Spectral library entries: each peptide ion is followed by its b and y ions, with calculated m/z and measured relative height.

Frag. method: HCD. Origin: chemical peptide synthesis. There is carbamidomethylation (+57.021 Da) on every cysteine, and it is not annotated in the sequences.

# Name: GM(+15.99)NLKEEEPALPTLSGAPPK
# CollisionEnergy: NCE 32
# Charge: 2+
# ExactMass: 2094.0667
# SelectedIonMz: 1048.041
147.113(30) y1, 205.064(80) b2, 244.166(140) y2
319.107(190) b3, 341.218(999) y3, 412.255(30) y4
432.191(120) b4, 469.277(60) y5, 556.309(80) y6
558.255(80) b10(2+), 560.286(20) b5, 669.393(20) y7
689.329(90) b6, 818.371(70) b7, 832.449(80) y16(2+)
867.493(340) y9, 946.012(20) y18(2+), 947.414(160) b8
980.578(40) y10, 1115.504(30) b10, 1148.667(420) y12
1228.588(140) b11, 1277.710(130) y13, 1406.753(120) y14
1535.795(130) y15, 1539.772(20) b14, 1663.890(60) y16
1754.863(70) b17
$$$$

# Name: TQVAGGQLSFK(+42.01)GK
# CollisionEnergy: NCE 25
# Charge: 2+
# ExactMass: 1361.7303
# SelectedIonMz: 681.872
147.113(30) y1, 204.134(120) y2, 230.114(999) b2
329.182(460) b3, 374.240(120) y3, 400.219(190) b4
457.241(30) b5, 514.262(20) b6, 517.785(30) y10(2+)
521.308(70) y4, 567.319(130) y11(2+), 608.340(170) y5
631.349(30) y12(2+), 721.424(110) y6, 755.405(60) b8
849.483(20) y7, 906.504(140) y8, 963.526(579) y9
1034.563(939) y10, 1133.631(749) y11, 1159.611(70) b11
$$$$

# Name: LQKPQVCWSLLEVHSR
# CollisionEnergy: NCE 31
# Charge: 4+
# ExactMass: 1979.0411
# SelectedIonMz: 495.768
175.119(90) y1, 200.109(150) y3(2+), 242.150(240) b2
249.643(160) y4(2+), 262.151(190) y2, 314.164(70) y5(2+)
370.245(10) b3, 370.706(310) y6(2+), 399.210(509) y3
427.248(90) y7(2+), 427.731(50) b7(2+), 429.549(40) y10(3+)
470.764(190) y8(2+), 498.278(619) y4, 520.771(10) b8(2+)
537.608(100) y13(3+), 563.804(100) y9(2+), 580.307(180) y14(3+)
595.356(70) b5, 620.829(20) b10(2+), 622.993(20) y15(3+)
627.321(999) y5, 643.819(120) y10(2+), 693.353(70) y11(2+)
694.425(80) b6, 740.405(839) y6, 757.383(60) y12(2+)
805.909(300) y13(2+), 853.489(250) y7, 940.521(350) y8
1126.600(90) y9, 1127.567(80) b9, 1240.651(20) b10
1286.631(40) y10, 1385.699(50) y11
$$$$

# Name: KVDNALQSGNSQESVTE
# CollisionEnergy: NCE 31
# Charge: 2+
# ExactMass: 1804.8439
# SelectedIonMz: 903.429
148.060(170) y1, 228.171(40) b2, 249.108(999) y2
343.198(60) b3, 348.177(60) y3, 435.209(40) y4
457.241(60) b4, 514.262(30) b10(2+), 528.278(140) b5
557.778(110) b11(2+), 564.251(30) y5, 621.807(50) b12(2+)
641.362(340) b6, 686.329(170) b13(2+), 692.310(20) y6
729.845(70) b14(2+), 769.420(430) b7, 829.903(60) b16(2+)
856.452(140) b8, 913.474(60) b9, 950.406(20) y9
1027.517(200) b10, 1037.438(30) y10, 1114.549(130) b11
1165.497(20) y11, 1242.607(130) b12, 1371.650(140) b13
1458.682(80) b14, 1557.750(100) b15
$$$$